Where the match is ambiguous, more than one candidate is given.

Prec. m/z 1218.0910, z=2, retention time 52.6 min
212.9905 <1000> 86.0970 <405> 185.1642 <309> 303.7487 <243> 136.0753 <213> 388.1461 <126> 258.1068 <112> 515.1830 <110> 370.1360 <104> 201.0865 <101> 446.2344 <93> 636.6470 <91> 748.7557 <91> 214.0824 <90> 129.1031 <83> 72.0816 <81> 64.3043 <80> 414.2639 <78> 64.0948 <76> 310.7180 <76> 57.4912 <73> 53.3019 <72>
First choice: AEGIIDSITATAQTNSDTTVNNAK
Posterior probability: 60%
Runners-up: something else (confidence 40%)
Precursor neutral mass: 2434.167 Da
Annotation:
212.9905 <1000>(?) 86.0970 <405>(imm L/I) 185.1642 <309>(?) 303.7487 <243>(?) 136.0753 <213>(?) 388.1461 <126>(?) 258.1068 <112>(b3) 515.1830 <110>(?) 370.1360 <104>(?) 201.0865 <101>(b2) 446.2344 <93>(y4) 636.6470 <91>(?) 748.7557 <91>(?) 214.0824 <90>(?) 129.1031 <83>(y1-H2O) 72.0816 <81>(imm V) 64.3043 <80>(?) 414.2639 <78>(?) 64.0948 <76>(?) 310.7180 <76>(?) 57.4912 <73>(?) 53.3019 <72>(?)

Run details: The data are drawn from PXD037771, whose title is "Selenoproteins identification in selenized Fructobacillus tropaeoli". The sample material stems from Fructobacillus tropaeoli. Conditions of this sample: strain: CRL 2034; material: cell-free extract; medium: MRSf; time: 24 h growth; extract: size-exclusion chromatography selenium peak fraction, trypsin digest. The digesting enzyme was trypsin. Instrument: Q Exactive HF, HCD.